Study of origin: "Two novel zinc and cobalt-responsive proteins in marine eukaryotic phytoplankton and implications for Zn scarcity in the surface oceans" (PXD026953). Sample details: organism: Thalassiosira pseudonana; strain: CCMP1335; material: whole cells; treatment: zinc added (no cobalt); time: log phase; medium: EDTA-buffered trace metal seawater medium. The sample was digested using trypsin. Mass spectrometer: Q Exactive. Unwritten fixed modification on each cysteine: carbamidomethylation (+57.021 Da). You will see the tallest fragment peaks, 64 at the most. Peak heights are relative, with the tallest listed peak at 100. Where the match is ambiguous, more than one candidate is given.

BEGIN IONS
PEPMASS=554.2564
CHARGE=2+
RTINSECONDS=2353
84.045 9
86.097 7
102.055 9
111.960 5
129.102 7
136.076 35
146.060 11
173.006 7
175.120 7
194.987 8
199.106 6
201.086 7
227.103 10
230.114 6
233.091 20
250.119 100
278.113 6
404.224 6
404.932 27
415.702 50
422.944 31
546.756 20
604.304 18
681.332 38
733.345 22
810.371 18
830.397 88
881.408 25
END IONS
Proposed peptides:
1) NYPEAETGAR (0.99)
Modifications: none
Chemical formula: C46H70N14O18
Intensity explained: 63%
Protein: Uncharacterized protein (THAPSDRAFT_261275, B8BTT8)
Neutral mass: 1106.498 Da
Stretches of unproven order: N1-Y2, A5-E6, T7-A9
Annotated peaks: y1 +R (175.120), y4 +TGA (404.224), y6 +AE (604.304), y7 +E (733.345), y8 +P (830.397), y8^2 (415.702), b2 +NY (278.113), a2 (250.119), int PE-CO (199.106), int EA (201.086), int PE (227.103), int TGA (230.114), immonium E-H2O (84.045), immonium E (102.055), immonium Y (136.076)